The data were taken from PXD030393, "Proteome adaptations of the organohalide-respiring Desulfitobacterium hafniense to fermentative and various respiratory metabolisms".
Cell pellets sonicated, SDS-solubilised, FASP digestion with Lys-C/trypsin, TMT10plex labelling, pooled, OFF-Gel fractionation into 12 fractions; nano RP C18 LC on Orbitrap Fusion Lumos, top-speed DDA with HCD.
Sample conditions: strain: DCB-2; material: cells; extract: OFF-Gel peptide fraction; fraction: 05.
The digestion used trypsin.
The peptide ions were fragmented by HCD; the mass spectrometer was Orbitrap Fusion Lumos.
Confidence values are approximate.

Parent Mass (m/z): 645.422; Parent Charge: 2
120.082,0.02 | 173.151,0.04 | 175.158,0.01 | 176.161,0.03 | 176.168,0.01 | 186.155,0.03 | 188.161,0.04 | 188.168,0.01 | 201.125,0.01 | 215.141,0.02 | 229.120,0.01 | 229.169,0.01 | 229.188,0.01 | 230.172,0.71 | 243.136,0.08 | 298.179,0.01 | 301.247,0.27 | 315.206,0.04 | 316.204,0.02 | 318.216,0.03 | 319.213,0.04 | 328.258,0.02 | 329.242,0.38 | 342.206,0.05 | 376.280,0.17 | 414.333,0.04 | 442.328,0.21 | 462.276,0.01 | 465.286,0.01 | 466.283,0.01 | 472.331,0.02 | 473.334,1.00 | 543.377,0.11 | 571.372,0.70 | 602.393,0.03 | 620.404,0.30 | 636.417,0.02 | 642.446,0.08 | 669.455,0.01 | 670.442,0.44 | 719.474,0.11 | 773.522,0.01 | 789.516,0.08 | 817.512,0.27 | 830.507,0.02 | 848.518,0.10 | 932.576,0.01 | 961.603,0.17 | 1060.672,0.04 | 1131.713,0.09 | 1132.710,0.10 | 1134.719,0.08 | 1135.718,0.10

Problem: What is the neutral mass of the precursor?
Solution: The value is 1288.829 Da, the product of (m/z − 1.00728) and 2.

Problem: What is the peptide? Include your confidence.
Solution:
* (tmt)-VLEVFPK(tmt) [99%]

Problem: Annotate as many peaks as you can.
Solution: y2 = 473.334; cleaved tag = 230.172; b3 = 571.372; b4 = 670.442; b1 = 329.242; y3 = 620.404; b5 = 817.512; a1 = 301.247; b2 = 442.328; y1 = 376.280; y6 = 961.603; y4 = 719.474; a3 = 543.377; y5 = 848.518; a4 = 642.446; int LE = 243.136; a5 = 789.516; int LEV = 342.206; a2 = 414.333; y3-H2O = 602.393; imm(F) = 120.082; y5-H2O = 830.507; int LE-CO = 215.141; prec-H2O++ = 636.417; int EV-CO = 201.125; int EV = 229.120

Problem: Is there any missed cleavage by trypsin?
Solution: Missed cleavages: none.